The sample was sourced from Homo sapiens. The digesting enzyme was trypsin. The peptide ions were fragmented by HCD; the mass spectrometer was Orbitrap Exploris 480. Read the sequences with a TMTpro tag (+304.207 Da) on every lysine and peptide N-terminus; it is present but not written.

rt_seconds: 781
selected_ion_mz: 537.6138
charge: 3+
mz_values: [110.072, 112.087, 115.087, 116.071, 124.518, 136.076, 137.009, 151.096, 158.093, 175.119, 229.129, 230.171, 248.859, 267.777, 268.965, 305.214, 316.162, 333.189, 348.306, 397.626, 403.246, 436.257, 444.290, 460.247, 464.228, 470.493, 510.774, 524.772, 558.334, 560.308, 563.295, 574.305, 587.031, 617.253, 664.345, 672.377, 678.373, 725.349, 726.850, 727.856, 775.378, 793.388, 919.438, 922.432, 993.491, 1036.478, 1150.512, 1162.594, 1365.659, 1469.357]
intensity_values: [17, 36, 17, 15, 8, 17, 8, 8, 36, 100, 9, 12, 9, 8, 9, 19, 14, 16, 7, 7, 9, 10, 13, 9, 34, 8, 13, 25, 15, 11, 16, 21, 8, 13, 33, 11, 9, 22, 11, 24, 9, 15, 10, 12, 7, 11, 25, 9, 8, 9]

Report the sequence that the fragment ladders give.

The precursor ion (m/z 537.6138, charge 3+) has a neutral mass of 1609.820 Da.

y-ion ladder, read starting at the C-terminus, from H2O plus a proton (19.018):
y1 175.119: +156.101 = R
y3 333.189: +158.070 = a gap that may be A + S, or G + T (this step gives no order)
y4 464.228: +131.039 = M
y5 563.295: +99.067 = V
y6 664.345: +101.050 = T
y7 793.388: +129.043 = E
y8 922.432: +129.044 = E
y9 1036.478: +114.046 = N
y10 1150.512: +114.034 = N
Last y ion to whole peptide (MH+): 460.31 = R with the terminal +304.21

Putting the steps together: RNNEETVM[158.070]R. This is not a full sequence.

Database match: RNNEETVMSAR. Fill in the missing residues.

SA weighs 158.069, for the gap of 158.070.
Total: 1609.817 Da calculated, 1609.820 Da from the precursor.

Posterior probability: 99%
Peak assignments:
mz,ion
112.087,immonium R-17
158.093,y1-17
175.119,y1
229.129,y2-17
305.214,cleaved tag
316.162,y3-17
333.189,y3
464.228,y4
524.772,b6^2+
558.334,b2-17
563.295,y5
574.305,b7^2+
664.345,y6
672.377,b3-17
775.378,y7-18
793.388,y7
922.432,y8
1036.478,y9
1150.512,y10
1365.659,b9